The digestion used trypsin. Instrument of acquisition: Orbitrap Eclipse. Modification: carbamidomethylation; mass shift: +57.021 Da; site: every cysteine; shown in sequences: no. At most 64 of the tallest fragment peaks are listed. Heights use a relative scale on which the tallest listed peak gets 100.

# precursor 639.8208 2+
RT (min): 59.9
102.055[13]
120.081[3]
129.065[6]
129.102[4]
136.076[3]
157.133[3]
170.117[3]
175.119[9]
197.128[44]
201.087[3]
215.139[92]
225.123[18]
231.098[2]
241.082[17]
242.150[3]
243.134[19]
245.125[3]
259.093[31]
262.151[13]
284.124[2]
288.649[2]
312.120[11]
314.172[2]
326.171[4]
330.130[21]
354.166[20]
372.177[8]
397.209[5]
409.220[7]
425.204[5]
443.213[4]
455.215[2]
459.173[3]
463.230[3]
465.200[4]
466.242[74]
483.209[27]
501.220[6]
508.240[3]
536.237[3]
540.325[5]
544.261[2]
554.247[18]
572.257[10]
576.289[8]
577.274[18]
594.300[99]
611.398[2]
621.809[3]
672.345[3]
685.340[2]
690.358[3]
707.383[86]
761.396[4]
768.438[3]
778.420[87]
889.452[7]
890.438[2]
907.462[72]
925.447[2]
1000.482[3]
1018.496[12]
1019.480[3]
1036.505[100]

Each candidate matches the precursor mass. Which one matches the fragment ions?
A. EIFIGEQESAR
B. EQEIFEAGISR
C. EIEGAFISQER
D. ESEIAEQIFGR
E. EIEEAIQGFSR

(E)

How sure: 99%
Assignments:
  1036.505 y9
  594.300 y5
  215.139 a2
  778.420 y7
  707.383 y6
  466.242 y4
  907.462 y8
  259.093 internal EE
  483.209 b4-H2O
  330.130 internal EEA
  354.166 b3-H2O
  243.134 b2
  577.274 y5-NH3
  225.123 b2-H2O
  554.247 b5-H2O
  241.082 internal EE-H2O
  262.151 y2
  102.055 a1
  1018.496 y9-H2O
  312.120 internal EEA-H2O
  572.257 b5
  175.119 y1
  576.289 y5-H2O
  372.177 b3
  889.452 y8-H2O
  409.220 y3
  501.220 b4
  443.213 internal IEEA
  761.396 y7-NH3
  245.125 y2-NH3
  201.087 internal EA
  120.081 Imm-F
  690.358 y6-NH3
  242.150 internal IQ
  1019.480 y9-NH3
  314.172 internal EAI
  231.098 internal EE-CO
  890.438 y8-NH3
  288.649 y5-H2O 2+
  685.340 b6
  544.261 a5